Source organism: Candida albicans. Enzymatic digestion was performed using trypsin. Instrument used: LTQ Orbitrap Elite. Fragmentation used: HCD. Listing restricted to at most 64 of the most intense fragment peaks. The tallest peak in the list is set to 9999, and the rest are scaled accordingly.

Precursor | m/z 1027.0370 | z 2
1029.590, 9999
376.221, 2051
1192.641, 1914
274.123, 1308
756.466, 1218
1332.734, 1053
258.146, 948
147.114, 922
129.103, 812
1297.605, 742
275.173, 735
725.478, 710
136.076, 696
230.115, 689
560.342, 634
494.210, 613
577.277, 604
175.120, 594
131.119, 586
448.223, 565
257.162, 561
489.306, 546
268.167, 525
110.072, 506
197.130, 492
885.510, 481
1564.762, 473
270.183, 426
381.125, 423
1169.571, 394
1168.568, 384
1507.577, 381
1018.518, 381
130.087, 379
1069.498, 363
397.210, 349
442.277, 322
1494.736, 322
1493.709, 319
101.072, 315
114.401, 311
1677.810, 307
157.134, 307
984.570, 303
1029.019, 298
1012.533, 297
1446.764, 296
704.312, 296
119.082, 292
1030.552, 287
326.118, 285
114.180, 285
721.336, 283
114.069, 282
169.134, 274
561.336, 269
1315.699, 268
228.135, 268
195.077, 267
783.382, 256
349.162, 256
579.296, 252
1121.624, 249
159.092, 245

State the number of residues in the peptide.
Its length is 18 residues.

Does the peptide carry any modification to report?
Yes, modified as follows: carbamidomethylation on C2.

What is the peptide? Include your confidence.
1. LC[Carbamidomethyl]YGLNPNHVEPVAITQK (0.99)

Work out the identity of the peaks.
imm(Q) = 101.072 | imm(H) = 110.072 | y1-18 = 129.103 | y1-17 = 130.087 | imm(Y) = 136.076 | y1 = 147.114 | y2-18 = 257.162 | y2-17 = 258.146 | internal PVA = 268.167 | b2 = 274.123 | y2 = 275.173 | internal PNH = 349.162 | y3 = 376.221 | internal C[Carbamidomethyl]YG = 381.125 | internal EPVA = 397.210 | internal YGLN = 448.223 | y4 = 489.306 | b4 = 494.210 | y5 = 560.342 | internal PNHVE = 577.277 | b6-17 = 704.312 | b6 = 721.336 | y7 = 756.466 | y8 = 885.510 | y9 = 984.570 | precursor-17^2+ = 1018.518 | b9 = 1069.498 | y10 = 1121.624 | b10 = 1168.568 | b10 isotope = 1169.571 | b11 = 1297.605 | y12-17 = 1315.699 | y12 = 1332.734 | y13 = 1446.764 | b14 = 1564.762